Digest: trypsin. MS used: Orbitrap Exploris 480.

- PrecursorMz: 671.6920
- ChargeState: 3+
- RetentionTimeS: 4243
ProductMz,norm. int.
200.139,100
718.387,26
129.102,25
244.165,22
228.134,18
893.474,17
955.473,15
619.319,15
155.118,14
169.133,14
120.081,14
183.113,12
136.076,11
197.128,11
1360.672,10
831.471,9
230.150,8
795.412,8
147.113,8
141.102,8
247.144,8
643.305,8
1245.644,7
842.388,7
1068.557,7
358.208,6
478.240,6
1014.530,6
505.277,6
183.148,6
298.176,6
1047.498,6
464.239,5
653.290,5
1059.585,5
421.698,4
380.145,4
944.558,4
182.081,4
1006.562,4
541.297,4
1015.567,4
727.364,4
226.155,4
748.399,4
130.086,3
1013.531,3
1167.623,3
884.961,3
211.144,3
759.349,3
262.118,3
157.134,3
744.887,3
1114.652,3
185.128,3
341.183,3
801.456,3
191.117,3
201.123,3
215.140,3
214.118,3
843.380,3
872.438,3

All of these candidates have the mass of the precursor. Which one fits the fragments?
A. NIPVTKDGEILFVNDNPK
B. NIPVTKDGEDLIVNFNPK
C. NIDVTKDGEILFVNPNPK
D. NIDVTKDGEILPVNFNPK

Answer: B

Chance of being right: 99%
Annotated peaks: immonium F at 120.081; y1-H2O at 129.102; y1-NH3 at 130.086; y1 at 147.113; PV-CO internal at 169.133; VT-H2O internal at 183.113; IP-CO internal at 183.148; PV internal at 197.128; a2 at 200.139; VT internal at 201.123; IP internal at 211.144; VN internal at 214.118; y2-H2O at 226.155; b2 at 228.134; TK internal at 230.150; y2 at 244.165; NF internal at 262.118; PVT internal at 298.176; y3-NH3 at 341.183; y3 at 358.208; y4 at 505.277; PVTKD internal at 541.297; y5 at 619.319; y6 at 718.387; y13²⁺ at 744.887; y14²⁺ at 795.412; y7 at 831.471; y16-NH3²⁺ at 884.961; y16²⁺ at 893.474; y8 at 944.558; y9 at 1059.585; y11 at 1245.644; y12 at 1360.672